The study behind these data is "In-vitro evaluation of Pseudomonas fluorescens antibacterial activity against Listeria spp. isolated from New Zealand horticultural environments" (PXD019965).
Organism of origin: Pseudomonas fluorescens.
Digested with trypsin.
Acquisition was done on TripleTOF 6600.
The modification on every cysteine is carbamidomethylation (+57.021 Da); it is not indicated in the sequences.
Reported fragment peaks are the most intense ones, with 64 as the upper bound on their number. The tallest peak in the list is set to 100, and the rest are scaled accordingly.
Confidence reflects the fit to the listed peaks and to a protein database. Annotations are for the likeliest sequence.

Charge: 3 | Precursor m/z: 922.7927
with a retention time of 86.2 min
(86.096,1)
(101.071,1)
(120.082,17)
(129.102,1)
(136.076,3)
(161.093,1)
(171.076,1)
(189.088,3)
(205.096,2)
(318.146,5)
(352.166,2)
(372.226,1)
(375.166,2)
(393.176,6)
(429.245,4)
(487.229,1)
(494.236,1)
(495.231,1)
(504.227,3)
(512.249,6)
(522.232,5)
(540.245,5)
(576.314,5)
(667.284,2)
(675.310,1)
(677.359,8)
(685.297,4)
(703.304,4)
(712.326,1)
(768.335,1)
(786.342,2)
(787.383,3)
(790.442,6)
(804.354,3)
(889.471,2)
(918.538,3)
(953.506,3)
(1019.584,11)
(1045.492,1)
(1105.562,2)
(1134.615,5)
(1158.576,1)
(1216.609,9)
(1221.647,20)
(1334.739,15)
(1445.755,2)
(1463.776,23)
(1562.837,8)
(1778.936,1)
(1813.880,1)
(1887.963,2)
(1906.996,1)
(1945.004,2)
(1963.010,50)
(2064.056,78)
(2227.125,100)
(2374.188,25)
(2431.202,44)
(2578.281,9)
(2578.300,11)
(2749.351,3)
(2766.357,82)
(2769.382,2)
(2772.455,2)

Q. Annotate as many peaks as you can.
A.
y3 +PQK	372.226
y4 +G	429.245
y5 +F	576.314
y6 +T	677.359
y7 +L	790.442
y8 +K	918.538
y9 +T	1019.584
y10 +D	1134.615
y11 +S	1221.647
y12 +L	1334.739
y13 +E	1463.776
y14 +V	1562.837
y16²⁺ +NT	889.471
y17²⁺ +Q	953.506
y18 +G	1963.010
y19 +T	2064.056
y20 +Y	2227.125
y21 +F	2374.188
y22 +G	2431.202
y23 +F	2578.281
b2 +ST	189.088
b4 +FG	393.176
b5 +F	540.245
b6 +Y	703.304
b7 +T	804.354
y1-H2O	129.102
y13-H2O	1445.755
y17-H2O	1887.963
y18-H2O	1945.004
y20-NH3²⁺	1105.562
b2-H2O	171.076
b3-H2O	318.146
b4-H2O	375.166
b5-H2O	522.232
b6-H2O	685.297
b7-H2O	786.342
a2	161.093
a5	512.249
a6	675.310
precursor	2766.357
FG internal	205.096
FGF internal	352.166
imm(L/I)	86.096
imm(Q)	101.071
imm(F)	120.082
imm(Y)	136.076

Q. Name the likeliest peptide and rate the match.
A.
- STFGFYTGQNTVELSDTKLTFGPQK | very high

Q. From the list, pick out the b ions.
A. b2, b4, b5, b6 and b7.

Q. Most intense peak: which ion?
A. m/z 2227.125 = y20; the last 20 residues (YTGQNTVELSDTKLTFGPQK), charge 1+.

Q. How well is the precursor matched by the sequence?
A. From the calculated m/z, 922.7922, an error of +0.5 ppm follows.